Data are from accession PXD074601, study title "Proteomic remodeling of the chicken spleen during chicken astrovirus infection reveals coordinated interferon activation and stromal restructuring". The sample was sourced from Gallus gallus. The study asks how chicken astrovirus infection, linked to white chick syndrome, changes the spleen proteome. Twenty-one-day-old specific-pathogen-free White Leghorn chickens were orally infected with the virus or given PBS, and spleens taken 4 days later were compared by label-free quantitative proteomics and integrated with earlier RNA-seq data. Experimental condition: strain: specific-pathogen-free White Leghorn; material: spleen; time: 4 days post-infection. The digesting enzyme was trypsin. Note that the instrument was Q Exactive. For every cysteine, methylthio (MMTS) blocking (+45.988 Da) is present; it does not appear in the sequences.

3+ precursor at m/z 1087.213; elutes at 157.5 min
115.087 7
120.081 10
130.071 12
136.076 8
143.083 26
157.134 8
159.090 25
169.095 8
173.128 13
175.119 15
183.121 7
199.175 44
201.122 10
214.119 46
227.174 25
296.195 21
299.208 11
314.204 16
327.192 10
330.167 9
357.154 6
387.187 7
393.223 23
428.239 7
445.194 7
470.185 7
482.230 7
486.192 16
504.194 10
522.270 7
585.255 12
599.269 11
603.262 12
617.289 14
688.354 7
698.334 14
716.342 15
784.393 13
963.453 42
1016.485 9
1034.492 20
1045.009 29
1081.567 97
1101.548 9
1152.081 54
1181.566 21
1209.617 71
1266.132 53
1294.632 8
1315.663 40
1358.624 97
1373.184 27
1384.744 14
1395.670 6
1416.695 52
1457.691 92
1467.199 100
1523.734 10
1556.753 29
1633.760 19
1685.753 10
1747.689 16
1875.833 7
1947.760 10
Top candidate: AAAITSDVLDTLGRPGYYTLFAPTNEAFER (0.99)
Mods: none; Formula: C147H223N37O47; Theoretical neutral mass: 3258.6197 Da; Share of listed intensity explained: 43%; Bond coverage: 19 of 29; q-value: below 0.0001; Residues whose order the peaks leave open: L9-D10, P15-Y18, P23-E26, A27-E29
Identified fragments:
115.087,a2
120.081,immonium F
136.076,immonium Y
143.083,b2
169.095,int AP
175.119,y1
214.119,b3
330.167,int LDT
482.230,y8^2
522.270,y4
963.453,y8
1016.485,y17^2
1034.492,y9
1045.009,y18^2
1101.548,y19^2
1152.081,y20^2
1181.566,y10
1266.132,y22^2
1294.632,y11
1315.663,y23^2
1373.184,y24^2
1384.744,b14
1395.670,y12
1416.695,y25^2
1467.199,y26^2
1523.734,y27^2
Probably co-isolated: LSADTEVVCGAPSIYLDFAR, 2+, precursor 1087.02. Ions: b2 201.122, b4 387.187, y3 393.223, b7 716.342, y9 1081.567, y12 1358.624, y13 1457.691, y14 1556.753